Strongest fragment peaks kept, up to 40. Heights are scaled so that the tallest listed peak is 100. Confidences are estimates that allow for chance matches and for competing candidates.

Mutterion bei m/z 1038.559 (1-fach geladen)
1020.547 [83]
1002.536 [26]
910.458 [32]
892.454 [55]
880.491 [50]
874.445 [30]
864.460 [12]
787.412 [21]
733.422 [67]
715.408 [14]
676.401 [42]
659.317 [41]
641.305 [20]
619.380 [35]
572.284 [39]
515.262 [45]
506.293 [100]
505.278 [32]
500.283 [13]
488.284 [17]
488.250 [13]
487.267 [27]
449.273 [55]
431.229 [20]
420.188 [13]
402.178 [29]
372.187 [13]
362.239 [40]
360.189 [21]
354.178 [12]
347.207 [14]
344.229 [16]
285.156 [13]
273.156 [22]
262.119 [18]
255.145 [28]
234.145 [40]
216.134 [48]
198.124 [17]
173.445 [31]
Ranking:
  GTFGGLGSKSK, probability 99%
Intensity explained: 79% | Bond coverage: 9 of 10 | From protein: Neuroblast differentiation-associated protein AHNAK (AHNAK, Q09666) | Order not shown by the fragments: G1-T2
Fragment annotation: y2-H2O (216.134), y2 (234.145), int(GSK-H2O) (255.145), int(FGG) (262.119), int(GSK) (273.156), int(GGLG) (285.156), y3-H2O (344.229), int(GSKS) (360.189), y3 (362.239), b5-H2O (402.178), b5 (420.188), y4 (449.273), y5-H2O (488.284), y5 (506.293), b6-H2O (515.262), b7-H2O (572.284), y6 (619.380), b8-H2O (659.317), y7 (676.401), y8-H2O (715.408), y8 (733.422), b9-H2O (787.412), a10 (864.460), b10-H2O (874.445), y9 (880.491), b10 (892.454), precursor-H2O (1020.547)

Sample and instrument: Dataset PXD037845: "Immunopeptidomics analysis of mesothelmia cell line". Sample source (organism): Homo sapiens. The experiment did not involve protease digestion of the sample. What were the spectra measured on? Orbitrap Fusion.